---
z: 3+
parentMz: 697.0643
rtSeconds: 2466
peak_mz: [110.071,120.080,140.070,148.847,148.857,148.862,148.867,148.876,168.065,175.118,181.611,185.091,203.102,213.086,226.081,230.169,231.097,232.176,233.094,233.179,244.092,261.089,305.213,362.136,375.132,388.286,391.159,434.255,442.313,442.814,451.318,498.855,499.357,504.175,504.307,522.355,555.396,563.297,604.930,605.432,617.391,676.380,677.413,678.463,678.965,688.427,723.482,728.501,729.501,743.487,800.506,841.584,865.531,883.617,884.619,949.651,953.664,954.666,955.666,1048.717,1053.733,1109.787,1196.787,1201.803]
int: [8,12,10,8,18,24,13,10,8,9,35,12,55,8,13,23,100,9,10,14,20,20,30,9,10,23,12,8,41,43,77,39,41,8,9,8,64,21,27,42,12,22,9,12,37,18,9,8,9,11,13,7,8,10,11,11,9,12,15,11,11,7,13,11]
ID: TEMENEFVLIK[+304.2071]K[+304.2071] - high, 99%
Modifications: a TMTpro tag on K11 and a TMTpro tag on K12
Molecular formula: C82[13C]14H159N17[15N]4O27S
Error: -3.6 ppm
Cleavages seen: 8 of 11
Protein's organism: Homo sapiens
Order not shown by the fragments: T1-E2, E4-E6
Labelled peaks: [(120.080, "immonium F"), (203.102, "a2+"), (213.086, "b2-H2O+"), (231.097, "b2+"), (305.213, "intact tag"), (362.136, "b3+"), (375.132, "MEN internal"), (391.159, "NEF internal"), (442.313, "y2++"), (442.814, "y2++ 13C"), (451.318, "y1+"), (498.855, "y3++"), (499.357, "y3++ 13C"), (504.175, "EMEN internal"), (555.396, "y4++"), (604.930, "y5++"), (678.463, "y6++"), (883.617, "y2+"), (884.619, "y2+ 13C"), (1109.787, "y4+")]

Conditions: The sample originates from Homo sapiens. The peptides come from proteins digested with trypsin. Instrument: Orbitrap Eclipse, HCD.